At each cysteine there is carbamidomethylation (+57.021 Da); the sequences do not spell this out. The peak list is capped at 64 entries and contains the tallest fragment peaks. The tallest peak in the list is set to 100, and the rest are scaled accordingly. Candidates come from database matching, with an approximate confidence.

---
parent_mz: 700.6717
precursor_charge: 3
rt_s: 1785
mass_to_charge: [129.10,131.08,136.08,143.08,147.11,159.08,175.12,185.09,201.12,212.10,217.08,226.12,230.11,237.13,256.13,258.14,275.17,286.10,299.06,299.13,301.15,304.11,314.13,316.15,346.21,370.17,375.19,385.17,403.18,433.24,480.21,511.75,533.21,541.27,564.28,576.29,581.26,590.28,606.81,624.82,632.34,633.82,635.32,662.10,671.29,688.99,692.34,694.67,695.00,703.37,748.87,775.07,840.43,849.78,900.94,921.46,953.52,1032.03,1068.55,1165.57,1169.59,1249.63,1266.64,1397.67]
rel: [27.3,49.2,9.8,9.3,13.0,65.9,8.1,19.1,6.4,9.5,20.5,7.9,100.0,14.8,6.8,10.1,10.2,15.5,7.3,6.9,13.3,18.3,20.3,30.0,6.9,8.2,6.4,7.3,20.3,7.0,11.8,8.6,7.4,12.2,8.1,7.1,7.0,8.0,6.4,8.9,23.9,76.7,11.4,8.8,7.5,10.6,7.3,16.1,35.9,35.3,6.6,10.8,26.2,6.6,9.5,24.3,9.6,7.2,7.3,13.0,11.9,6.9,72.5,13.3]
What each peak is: 129.10 (y1-H2O), 131.08 (a2), 143.08 (internal AA), 147.11 (y1), 159.08 (b2), 212.10 (b3-H2O), 217.08 (internal SE), 230.11 (b3), 258.14 (y2-NH3), 275.17 (y2), 286.10 (internal SSE-H2O), 301.15 (b4), 304.11 (internal SSE), 314.13 (internal PTD), 316.15 (internal SEV), 346.21 (y3), 370.17 (b5-H2O), 403.18 (internal SSEV), 433.24 (y4), 564.28 (internal PTDLH), 576.29 (y11-H2O++), 624.82 (y12-H2O++), 632.34 (y6), 633.82 (y12++), 635.32 (internal PTDLHA), 694.67 (prec-H2O+++), 695.00 (prec-NH3+++), 703.37 (y7), 748.87 (y14++), 840.43 (y8), 953.52 (y9), 1068.55 (y10), 1169.59 (y11), 1266.64 (y12), 1397.67 (y13)
Likeliest peptide: SAAASSEVMPTDLHAAQSAQK, 99%
Precursor mass error: -1.0 ppm | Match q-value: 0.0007 | Observed mass: 2098.993 Da | Order not fixed by the main ion series: S1-A2, S5-E7, A16-Q17

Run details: The enzyme used for digestion was trypsin. MS used: Orbitrap Fusion.